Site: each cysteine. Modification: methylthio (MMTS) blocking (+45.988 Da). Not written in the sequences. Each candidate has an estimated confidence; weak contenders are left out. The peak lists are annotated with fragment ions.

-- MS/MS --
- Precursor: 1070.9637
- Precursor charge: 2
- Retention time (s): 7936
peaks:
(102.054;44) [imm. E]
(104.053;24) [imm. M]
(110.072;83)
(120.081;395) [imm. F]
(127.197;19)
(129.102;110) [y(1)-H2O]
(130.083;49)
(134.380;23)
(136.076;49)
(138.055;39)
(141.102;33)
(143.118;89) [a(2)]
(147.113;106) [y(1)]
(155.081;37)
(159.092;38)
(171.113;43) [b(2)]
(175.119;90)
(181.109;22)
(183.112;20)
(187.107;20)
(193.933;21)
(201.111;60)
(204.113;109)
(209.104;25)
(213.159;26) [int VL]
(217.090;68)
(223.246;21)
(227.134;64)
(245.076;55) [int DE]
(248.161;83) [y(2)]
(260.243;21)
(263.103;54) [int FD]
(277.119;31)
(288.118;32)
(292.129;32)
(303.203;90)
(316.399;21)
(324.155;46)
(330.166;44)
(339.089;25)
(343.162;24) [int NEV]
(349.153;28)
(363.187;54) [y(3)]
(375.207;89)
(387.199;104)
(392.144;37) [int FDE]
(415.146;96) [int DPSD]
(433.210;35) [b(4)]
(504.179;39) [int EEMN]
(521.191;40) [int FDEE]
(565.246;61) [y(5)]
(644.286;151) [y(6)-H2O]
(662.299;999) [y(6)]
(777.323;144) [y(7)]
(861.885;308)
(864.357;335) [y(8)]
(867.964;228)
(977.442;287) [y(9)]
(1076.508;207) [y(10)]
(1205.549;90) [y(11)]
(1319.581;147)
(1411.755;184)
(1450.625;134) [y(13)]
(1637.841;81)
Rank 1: GLFDEEMNEVLSDPSDDTK, high, 99%
Modifications: none
Formula: C89H137N21O38S
Calculated monoisotopic mass: 2139.9154 Da
Precursor mass error: -1.2 ppm
Explained intensity: 61%
Taxon: Gallus gallus

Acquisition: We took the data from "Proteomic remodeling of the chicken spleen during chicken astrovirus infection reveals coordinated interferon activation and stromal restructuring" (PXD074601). This sample is of Gallus gallus origin. Recorded for this sample: strain: specific-pathogen-free White Leghorn; material: spleen; time: 4 days post-infection. Protease: trypsin. Data were collected on Q Exactive.